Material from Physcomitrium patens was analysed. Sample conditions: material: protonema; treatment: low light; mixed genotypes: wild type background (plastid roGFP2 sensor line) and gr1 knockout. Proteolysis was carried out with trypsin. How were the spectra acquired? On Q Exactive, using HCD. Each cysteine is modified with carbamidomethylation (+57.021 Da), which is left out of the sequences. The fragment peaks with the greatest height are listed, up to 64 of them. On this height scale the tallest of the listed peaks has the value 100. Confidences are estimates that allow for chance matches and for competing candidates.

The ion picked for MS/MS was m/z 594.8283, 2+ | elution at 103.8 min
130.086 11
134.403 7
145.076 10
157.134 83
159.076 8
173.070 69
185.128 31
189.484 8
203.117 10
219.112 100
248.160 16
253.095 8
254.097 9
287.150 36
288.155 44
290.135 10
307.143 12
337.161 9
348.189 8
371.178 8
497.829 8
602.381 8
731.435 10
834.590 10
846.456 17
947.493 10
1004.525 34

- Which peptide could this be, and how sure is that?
  ALGTDEAVALTK
Reliability: 0.99
Competing matches: none close

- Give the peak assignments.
  248.160 = y2 | 602.381 = y6 | 731.435 = y7 | 846.456 = y8 | 1004.525 = y10 | 185.128 = b2 | 130.086 = y1-17 | 157.134 = a2

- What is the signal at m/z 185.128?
  m/z 185.128 = b2; the first 2 residues (AL), charge 1+.

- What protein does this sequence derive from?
  L-threonate dehydrogenase (LOC112275917, A0A2K1IJ05), residues 724 to 735.

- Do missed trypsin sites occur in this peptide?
  The peptide contains none.

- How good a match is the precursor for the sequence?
  +1.9 ppm, based on a calculated m/z of 594.8272.